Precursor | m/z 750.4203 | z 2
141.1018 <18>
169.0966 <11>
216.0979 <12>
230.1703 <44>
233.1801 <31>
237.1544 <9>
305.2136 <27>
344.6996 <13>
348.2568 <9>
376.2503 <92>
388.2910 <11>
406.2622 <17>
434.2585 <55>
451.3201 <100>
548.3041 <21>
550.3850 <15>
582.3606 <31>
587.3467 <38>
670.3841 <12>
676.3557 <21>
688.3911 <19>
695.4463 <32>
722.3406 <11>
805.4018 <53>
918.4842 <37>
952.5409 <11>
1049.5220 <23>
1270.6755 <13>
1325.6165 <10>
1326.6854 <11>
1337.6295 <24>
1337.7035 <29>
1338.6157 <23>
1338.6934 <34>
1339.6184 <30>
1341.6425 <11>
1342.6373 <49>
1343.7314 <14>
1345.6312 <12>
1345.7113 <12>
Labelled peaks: [(451.3201, "y1"), (434.2585, "b1"), (805.4018, "b4"), (918.4842, "b5"), (695.4463, "y3"), (582.3606, "y2"), (305.2136, "tag ion"), (1049.5220, "b6"), (676.3557, "b3"), (548.3041, "b2"), (406.2622, "a1"), (952.5409, "y5")]
Sequence: (tmtpro)-ENQELMK(tmtpro) [firm, 99%]
Modified residues: a TMTpro tag on the N-terminus and a TMTpro tag on K7
Formula: C52[13C]14H112N12[15N]4O20S
Calculated mass: 1498.8311 Da
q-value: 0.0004
Source protein: Nestin (NES, P48681)
Protein positions: 631-637
Observed mass: 1498.826 Da

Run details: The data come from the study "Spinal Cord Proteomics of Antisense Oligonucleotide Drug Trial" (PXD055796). Organism(s): Homo sapiens. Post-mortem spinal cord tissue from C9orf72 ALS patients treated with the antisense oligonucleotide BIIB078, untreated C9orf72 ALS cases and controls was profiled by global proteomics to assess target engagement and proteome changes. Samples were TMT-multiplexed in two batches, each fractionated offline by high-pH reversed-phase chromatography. Sample details: run type: fraction series; material: spinal cord tissue; extract: high-pH reversed-phase peptide fraction; fraction: 62. Protease for the digest: trypsin. Acquisition details: instrument Orbitrap Astral, fragmentation HCD.